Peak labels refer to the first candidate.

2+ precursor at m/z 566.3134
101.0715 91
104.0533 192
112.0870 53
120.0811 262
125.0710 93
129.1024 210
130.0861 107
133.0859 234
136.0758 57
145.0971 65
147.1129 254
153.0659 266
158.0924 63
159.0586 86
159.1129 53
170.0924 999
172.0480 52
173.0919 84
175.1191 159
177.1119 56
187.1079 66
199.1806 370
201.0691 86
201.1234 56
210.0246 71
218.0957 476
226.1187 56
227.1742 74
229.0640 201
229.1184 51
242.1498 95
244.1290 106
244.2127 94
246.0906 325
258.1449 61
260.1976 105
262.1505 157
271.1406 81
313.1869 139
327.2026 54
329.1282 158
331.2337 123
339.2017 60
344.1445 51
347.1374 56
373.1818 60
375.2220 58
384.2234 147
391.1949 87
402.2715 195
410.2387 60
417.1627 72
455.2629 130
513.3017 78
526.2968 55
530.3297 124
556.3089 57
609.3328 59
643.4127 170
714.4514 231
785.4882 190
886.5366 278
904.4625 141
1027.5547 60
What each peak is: imm Q (101.0715), imm M (104.0533), y1-H2O (129.1024), y1-NH3 (130.0861), y1 (147.1129), a2 (218.0957), internal-TAA-H2O (226.1187), b2-NH3 (229.0640), internal-TAA (244.1290), b2 (246.0906), y2 (260.1976), internal-QAA (271.1406), internal-ALQ (313.1869), b3-H2O (329.1282), y3 (331.2337), b3 (347.1374), internal-AALQ (384.2234), y4 (402.2715), y5-NH3 (513.3017), y5 (530.3297), y6 (643.4127), y7 (714.4514), y8 (785.4882), y9 (886.5366)
Match: NMTAALQAALK (confidence 0.99)
Mods: none | Elemental formula: C48H86N14O15S | Calculated monoisotopic mass: 1130.6118 Da | Mass error: +0.4 ppm | Share of listed intensity explained: 46% | Bonds covered: 9 of 10 | From protein: Actin-related protein 2/3 complex subunit 5 (ARPC5, O15511) | Residues: 50-60 | Species: Homo sapiens | Residues whose order the peaks leave open: N1-M2

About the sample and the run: Sample source (organism): Homo sapiens. Acquired with HCD fragmentation.